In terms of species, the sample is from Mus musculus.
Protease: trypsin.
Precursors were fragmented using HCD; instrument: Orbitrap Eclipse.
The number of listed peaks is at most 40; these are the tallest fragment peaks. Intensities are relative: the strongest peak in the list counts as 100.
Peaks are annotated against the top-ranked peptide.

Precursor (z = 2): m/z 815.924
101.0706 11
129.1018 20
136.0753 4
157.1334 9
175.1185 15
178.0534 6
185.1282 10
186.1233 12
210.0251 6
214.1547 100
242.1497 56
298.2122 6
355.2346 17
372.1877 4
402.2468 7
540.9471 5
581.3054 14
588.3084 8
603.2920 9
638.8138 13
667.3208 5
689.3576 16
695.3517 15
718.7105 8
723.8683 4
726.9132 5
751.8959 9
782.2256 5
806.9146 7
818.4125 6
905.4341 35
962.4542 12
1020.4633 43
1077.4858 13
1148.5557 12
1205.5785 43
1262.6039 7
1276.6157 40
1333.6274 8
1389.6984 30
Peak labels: 214.1547 [a2] | 242.1497 [b2] | 1205.5785 [y11] | 1020.4633 [y9] | 1276.6157 [y12] | 905.4341 [y8] | 1389.6984 [y13] | 355.2346 [b3] | 689.3576 [y6] | 175.1185 [y1] | 695.3517 [y13++] | 638.8138 [y12++] | 1148.5557 [y10] | 186.1233 [internal GK] | 101.0706 [a1] | 185.1282 [internal LA] | 751.8959 [y14++] | 157.1334 [internal LA-CO] | 603.2920 [y11++] | 588.3084 [y5] | 806.9146 [precursor-H2O++] | 402.2468 [y3] | 298.2122 [internal LLA] | 372.1877 [internal AGKD]
Sequence: [Carbamidomethyl]-ALLAGKDSETGENIR (prob. 85%); else anything else (prob. 15%)
PTMs: carbamidomethylation on the N-terminus | Elemental formula: C67H115N21O26 | Calculated monoisotopic mass: 1629.8322 Da | Intensity explained: 80% | Cleavages seen: 11 of 14 | Protein: Stress-70 protein, mitochondrial (Hspa9, P38647) | Measured neutral mass: 1629.833 Da